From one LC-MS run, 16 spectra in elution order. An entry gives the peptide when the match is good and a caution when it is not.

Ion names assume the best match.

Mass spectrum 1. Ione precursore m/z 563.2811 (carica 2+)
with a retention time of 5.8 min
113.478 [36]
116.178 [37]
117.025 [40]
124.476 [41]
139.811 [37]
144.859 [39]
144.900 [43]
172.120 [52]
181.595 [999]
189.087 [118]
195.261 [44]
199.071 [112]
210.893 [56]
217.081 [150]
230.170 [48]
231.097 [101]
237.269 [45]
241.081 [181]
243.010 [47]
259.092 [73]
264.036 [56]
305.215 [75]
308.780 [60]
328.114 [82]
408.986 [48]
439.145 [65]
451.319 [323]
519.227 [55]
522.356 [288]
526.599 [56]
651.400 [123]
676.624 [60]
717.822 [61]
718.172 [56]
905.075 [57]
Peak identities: 451.319 y1 | 522.356 y2 | 651.400 y3 | 259.092 b2 | 241.081 b2-H2O | 231.097 a2 | 305.215 whole tag
Top candidate: [+42.0106]-ESESEAK[+304.2071], 70%
Observed mass: 1124.548 Da

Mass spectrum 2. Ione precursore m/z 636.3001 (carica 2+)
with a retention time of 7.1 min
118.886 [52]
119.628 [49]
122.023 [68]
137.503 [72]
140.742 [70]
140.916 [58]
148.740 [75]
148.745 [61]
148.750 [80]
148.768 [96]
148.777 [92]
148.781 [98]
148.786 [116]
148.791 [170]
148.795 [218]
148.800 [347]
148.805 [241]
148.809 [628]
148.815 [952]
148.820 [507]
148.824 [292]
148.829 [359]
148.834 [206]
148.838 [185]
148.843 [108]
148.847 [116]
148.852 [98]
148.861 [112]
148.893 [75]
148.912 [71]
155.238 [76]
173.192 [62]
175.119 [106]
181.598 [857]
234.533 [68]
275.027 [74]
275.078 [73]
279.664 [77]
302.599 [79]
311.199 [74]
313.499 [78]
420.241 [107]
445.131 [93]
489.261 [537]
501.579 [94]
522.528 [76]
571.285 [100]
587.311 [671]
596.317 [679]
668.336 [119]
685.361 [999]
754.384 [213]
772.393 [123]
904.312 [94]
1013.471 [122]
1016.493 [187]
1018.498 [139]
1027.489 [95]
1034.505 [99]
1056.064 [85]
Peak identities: 175.119 y1 | 685.361 y6 | 420.241 b1 | 571.285 y5-NH3 | 668.336 y6-NH3 | 754.384 y7-H3PO4 | 489.261 b2-H3PO4 | 587.311 precursor-H3PO4++
Top candidate: [+304.2071]-DS[+79.9663]PPQSTR, 50%
Observed mass: 1270.586 Da

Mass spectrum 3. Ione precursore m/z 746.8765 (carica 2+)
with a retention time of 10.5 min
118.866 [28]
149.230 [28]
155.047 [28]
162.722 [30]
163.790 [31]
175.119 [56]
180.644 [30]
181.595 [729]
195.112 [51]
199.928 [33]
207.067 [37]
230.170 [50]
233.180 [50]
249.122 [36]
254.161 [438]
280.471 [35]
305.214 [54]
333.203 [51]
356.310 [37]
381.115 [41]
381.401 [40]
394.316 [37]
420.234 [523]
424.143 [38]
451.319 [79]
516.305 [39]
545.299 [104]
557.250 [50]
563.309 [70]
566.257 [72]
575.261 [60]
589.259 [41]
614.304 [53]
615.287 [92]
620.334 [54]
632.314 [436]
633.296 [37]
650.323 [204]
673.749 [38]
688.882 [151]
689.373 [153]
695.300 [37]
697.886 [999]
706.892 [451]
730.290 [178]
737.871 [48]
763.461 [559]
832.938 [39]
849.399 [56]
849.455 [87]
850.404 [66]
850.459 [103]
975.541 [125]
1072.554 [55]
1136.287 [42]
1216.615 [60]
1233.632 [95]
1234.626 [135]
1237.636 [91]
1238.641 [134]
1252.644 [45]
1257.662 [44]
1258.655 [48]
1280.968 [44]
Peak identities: nothing assigned
Top candidate: no peptide assigned
Observed mass: 1491.738 Da

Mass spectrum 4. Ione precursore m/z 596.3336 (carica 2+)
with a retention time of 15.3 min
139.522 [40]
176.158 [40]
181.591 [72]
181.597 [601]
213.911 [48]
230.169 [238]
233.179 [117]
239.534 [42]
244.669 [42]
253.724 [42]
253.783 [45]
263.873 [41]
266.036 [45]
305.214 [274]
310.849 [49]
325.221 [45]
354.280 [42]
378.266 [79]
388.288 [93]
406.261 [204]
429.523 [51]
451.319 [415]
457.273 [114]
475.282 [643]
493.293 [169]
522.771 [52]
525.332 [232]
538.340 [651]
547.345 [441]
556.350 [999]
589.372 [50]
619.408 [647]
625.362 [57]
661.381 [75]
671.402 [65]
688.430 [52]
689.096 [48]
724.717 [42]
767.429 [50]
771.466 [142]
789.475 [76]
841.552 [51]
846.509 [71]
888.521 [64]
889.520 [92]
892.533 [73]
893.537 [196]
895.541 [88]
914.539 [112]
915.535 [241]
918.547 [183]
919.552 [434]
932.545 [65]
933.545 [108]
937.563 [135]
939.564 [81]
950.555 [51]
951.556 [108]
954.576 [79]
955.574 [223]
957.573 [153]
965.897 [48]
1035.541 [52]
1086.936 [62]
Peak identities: nothing assigned
Top candidate: not identified
Observed mass: 1190.653 Da

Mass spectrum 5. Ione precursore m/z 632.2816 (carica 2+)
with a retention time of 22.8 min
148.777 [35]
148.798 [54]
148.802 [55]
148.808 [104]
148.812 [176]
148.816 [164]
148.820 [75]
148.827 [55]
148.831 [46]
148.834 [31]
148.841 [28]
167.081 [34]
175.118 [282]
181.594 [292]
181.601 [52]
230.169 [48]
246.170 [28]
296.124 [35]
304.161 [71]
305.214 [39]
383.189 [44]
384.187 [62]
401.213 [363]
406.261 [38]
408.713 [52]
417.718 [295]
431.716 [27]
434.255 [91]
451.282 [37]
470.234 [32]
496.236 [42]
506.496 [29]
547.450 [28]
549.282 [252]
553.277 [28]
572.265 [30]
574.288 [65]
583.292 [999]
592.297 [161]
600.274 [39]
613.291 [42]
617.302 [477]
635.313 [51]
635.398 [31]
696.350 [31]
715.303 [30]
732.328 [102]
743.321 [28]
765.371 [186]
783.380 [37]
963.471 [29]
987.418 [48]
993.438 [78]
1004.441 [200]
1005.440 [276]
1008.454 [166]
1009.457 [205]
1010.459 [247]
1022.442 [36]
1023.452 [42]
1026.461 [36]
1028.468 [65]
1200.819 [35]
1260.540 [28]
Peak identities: 175.118 y1 | 304.161 y2 | 401.213 y3 | 434.255 b1 | 549.282 b2 | 696.350 b3 | 384.187 y3-NH3 | 470.234 y4-H3PO4 | 617.302 y5-H3PO4 | 732.328 y6-H3PO4 | 765.371 b4-H3PO4 | 406.261 a1 | 583.292 precursor-H3PO4++ | 305.214 whole tag
Top candidate: [+304.2071]-EDFS[+79.9663]PER, 85%
Theoretical neutral mass: 1262.5505 Da
Observed mass: 1262.549 Da

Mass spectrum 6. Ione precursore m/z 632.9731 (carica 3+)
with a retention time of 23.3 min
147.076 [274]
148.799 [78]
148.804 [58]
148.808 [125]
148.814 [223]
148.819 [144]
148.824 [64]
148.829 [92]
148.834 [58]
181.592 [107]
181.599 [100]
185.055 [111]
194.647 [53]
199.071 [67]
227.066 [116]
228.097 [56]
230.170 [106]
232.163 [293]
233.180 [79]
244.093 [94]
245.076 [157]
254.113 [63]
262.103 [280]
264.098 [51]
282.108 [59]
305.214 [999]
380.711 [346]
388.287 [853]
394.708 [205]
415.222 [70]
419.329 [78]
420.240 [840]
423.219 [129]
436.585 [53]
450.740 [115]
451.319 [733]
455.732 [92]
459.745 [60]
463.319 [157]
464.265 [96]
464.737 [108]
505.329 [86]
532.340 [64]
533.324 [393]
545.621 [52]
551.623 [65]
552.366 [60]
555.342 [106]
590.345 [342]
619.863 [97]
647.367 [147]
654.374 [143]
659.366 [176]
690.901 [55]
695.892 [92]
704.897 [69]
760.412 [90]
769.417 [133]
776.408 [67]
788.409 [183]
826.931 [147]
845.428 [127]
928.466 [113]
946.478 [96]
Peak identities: nothing assigned
Top candidate: unknown
Observed mass: 1895.897 Da

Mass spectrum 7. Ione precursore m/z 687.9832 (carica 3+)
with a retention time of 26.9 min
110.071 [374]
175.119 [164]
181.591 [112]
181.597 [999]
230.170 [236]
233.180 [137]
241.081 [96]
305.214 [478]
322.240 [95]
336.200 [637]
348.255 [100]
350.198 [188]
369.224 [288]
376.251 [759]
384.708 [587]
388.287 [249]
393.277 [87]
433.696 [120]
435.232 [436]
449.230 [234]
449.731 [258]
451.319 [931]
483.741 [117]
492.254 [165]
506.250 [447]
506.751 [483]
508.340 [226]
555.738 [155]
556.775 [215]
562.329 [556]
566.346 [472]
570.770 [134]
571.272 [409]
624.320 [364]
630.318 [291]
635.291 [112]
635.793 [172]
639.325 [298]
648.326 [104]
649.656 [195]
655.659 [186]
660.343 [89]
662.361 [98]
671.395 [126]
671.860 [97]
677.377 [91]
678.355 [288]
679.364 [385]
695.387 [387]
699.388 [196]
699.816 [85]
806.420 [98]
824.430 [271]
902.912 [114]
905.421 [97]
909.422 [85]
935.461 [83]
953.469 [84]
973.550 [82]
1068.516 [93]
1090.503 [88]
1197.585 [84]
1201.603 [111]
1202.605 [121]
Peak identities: nothing assigned
Top candidate: no peptide assigned
Observed mass: 2060.928 Da

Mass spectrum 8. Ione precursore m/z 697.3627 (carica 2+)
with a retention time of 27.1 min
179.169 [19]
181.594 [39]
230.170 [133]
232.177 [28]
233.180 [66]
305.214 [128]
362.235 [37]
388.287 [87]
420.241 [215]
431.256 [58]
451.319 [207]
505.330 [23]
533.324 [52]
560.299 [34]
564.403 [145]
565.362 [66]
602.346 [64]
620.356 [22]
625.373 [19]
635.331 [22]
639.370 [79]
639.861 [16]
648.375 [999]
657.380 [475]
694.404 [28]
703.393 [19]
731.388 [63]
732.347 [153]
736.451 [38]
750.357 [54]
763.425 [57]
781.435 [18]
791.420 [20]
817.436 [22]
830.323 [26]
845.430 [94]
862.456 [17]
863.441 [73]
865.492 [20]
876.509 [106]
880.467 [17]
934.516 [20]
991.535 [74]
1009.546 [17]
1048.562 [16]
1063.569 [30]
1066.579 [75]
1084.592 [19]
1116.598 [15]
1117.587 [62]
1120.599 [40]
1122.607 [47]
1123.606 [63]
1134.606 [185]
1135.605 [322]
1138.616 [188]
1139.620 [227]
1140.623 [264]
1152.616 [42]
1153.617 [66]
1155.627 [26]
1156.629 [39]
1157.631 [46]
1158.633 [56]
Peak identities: 451.319 y1 | 564.403 y2 | 362.235 b1 | 830.323 b5 | 934.516 y6-H3PO4 | 732.347 b5-H3PO4 | 845.430 b6-H3PO4 | 648.375 precursor-H3PO4++ | 305.214 whole tag
Top candidate: [+304.2071]-GGDDT[+79.9663]LK[+304.2071], 25%; or [+304.2071]-DLS[+79.9663]DAGK[+304.2071], 20%; or [+304.2071]-GDGES[+79.9663]LK[+304.2071], 5%
The evidence is split between these peptides.
Observed mass: 1392.711 Da

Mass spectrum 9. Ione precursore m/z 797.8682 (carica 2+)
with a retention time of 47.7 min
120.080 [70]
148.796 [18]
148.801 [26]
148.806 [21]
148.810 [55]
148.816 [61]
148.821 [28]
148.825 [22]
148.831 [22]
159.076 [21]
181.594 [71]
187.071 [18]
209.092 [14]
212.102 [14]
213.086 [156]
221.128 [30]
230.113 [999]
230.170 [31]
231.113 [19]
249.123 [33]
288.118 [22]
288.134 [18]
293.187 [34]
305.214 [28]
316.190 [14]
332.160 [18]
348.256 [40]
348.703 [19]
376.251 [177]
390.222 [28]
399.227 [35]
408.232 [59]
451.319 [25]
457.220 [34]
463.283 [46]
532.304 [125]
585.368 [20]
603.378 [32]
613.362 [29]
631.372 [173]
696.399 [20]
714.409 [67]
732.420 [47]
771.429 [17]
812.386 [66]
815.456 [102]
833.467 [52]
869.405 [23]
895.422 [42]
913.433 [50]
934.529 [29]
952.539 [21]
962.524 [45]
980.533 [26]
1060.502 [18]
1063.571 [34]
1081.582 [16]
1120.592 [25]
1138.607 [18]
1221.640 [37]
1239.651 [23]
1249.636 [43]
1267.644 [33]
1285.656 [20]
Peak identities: nothing assigned
Top candidate: none found
Observed mass: 1593.722 Da

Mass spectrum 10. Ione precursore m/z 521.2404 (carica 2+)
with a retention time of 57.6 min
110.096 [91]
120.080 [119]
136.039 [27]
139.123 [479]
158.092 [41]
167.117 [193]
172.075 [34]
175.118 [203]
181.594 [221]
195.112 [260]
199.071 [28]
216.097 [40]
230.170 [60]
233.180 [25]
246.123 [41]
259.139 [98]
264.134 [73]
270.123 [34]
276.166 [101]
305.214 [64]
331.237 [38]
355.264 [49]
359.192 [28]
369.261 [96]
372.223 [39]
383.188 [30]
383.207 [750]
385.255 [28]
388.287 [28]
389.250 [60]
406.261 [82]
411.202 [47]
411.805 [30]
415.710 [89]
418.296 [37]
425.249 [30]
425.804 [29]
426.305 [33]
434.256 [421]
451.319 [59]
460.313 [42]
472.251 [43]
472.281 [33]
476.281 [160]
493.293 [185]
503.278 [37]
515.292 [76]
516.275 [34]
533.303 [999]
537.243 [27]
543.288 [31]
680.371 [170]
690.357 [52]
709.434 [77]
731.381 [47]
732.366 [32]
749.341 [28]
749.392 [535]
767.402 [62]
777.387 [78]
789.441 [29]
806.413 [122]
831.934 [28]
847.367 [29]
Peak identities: nothing assigned
Top candidate: no peptide assigned
Observed mass: 1040.466 Da

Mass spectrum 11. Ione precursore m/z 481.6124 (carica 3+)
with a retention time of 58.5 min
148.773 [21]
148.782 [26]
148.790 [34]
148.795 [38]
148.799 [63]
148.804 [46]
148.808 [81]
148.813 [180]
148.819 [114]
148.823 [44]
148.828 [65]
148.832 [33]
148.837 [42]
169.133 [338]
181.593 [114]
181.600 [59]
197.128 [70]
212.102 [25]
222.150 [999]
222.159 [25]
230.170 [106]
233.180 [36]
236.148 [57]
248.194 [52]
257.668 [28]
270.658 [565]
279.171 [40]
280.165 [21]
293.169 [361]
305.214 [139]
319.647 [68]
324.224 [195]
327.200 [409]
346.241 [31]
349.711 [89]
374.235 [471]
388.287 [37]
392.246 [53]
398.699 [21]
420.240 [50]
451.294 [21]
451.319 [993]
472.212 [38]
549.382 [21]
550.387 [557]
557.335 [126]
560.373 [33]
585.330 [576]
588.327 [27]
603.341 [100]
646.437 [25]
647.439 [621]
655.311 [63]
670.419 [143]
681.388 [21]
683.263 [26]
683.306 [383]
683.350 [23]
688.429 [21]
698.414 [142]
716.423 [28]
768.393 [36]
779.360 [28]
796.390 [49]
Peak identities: 451.319 y1 | 550.387 y2 | 647.439 y3 | 324.224 y3++ | 472.212 b1 | 683.306 b3 | 796.390 b4 | 585.330 b3-H3PO4 | 698.414 b4-H3PO4 | 779.360 b4-NH3 | 655.311 a3 | 768.393 a4 | 305.214 whole tag
Top candidate: [+304.2071]-S[+79.9663]PNLPVK[+304.2071], 85%
Theoretical neutral mass: 1441.8191 Da
Observed mass: 1441.815 Da

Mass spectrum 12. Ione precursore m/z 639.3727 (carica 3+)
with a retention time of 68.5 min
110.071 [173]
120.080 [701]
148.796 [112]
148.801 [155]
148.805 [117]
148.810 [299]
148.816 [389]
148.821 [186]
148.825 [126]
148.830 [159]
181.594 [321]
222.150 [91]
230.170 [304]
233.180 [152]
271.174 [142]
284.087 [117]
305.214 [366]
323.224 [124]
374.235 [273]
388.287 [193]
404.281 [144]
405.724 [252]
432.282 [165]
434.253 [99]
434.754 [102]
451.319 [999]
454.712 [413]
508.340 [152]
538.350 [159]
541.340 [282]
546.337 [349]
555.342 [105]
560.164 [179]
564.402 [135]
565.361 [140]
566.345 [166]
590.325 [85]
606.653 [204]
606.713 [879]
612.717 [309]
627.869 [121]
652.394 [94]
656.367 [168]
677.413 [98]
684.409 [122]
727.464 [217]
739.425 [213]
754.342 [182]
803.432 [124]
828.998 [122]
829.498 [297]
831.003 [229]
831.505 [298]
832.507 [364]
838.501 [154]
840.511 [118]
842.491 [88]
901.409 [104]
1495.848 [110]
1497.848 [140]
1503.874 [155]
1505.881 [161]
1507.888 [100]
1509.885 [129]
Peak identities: 451.319 y1 | 564.402 y2 | 727.464 y3 | 842.491 y4 | 432.282 b3-H3PO4++ | 546.337 b5-H3PO4++ | 627.869 b6-H3PO4++ | 684.409 b7-H3PO4++ | 606.713 precursor-H3PO4+++ | 305.214 whole tag
Top candidate: [+304.2071]-K[+304.2071]GS[+79.9663]LDYLK[+304.2071], 90%
Theoretical neutral mass: 1915.1002 Da
Observed mass: 1915.096 Da

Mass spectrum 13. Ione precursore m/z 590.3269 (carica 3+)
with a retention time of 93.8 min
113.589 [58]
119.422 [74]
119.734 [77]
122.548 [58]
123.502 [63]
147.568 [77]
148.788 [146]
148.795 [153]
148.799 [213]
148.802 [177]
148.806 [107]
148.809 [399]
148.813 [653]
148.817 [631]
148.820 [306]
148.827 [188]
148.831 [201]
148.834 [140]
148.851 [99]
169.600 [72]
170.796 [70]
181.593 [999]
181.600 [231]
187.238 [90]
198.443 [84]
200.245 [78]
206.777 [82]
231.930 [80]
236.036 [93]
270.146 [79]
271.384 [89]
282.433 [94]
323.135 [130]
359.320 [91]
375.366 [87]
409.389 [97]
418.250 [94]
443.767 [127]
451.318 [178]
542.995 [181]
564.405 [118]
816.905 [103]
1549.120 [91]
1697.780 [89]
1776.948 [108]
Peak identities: nothing assigned
Top candidate: not identified
Observed mass: 1767.959 Da

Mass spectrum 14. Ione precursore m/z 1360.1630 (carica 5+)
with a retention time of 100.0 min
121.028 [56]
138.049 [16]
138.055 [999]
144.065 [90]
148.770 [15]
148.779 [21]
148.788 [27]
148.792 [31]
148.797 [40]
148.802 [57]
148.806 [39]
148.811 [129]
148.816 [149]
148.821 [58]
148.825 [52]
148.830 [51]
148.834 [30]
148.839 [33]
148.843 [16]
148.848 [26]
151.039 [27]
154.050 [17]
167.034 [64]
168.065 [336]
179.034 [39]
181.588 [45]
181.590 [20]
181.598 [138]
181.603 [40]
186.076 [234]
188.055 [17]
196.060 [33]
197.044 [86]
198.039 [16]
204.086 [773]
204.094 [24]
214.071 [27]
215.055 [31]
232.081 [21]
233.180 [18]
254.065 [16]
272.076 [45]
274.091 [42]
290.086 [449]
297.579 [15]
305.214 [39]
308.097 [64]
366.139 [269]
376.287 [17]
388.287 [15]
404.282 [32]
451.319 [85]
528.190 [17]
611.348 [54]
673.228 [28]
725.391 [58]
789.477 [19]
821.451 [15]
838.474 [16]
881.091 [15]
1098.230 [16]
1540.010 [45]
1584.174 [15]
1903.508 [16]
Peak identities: nothing assigned
Top candidate: no reliable match
Observed mass: 6795.779 Da

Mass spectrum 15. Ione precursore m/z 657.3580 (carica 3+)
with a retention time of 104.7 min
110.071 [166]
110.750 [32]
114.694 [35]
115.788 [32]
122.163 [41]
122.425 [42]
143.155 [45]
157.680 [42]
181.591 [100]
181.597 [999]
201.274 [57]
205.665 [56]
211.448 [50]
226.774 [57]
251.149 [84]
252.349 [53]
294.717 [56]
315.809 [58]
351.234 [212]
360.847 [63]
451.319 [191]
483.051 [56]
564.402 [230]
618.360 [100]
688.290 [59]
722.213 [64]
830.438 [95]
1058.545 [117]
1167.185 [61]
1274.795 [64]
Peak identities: nothing assigned
Top candidate: no reliable match
Observed mass: 1969.052 Da

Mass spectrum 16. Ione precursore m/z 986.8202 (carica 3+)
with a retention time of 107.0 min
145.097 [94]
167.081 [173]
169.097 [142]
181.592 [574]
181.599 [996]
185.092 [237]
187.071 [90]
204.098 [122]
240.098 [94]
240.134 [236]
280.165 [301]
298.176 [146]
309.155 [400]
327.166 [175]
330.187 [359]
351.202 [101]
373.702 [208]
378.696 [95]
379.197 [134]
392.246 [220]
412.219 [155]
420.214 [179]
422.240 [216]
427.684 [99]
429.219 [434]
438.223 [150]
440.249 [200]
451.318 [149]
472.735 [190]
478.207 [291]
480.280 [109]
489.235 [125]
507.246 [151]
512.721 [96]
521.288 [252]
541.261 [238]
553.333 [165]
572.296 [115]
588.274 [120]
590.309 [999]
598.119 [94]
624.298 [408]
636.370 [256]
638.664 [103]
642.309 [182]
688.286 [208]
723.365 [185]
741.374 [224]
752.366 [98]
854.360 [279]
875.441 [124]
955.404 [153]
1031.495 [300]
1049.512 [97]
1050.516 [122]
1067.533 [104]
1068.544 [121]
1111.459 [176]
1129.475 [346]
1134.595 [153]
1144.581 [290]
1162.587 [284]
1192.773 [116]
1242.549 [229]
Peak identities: nothing assigned
Top candidate: no reliable match
Observed mass: 2957.439 Da

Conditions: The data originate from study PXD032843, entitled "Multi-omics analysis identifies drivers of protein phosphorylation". Source organism: Mus musculus. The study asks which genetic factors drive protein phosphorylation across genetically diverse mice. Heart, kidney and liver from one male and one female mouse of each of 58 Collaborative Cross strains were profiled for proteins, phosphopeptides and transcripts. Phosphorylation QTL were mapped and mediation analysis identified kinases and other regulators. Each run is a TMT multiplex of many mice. Digestion: trypsin. Note that fragmentation was by HCD.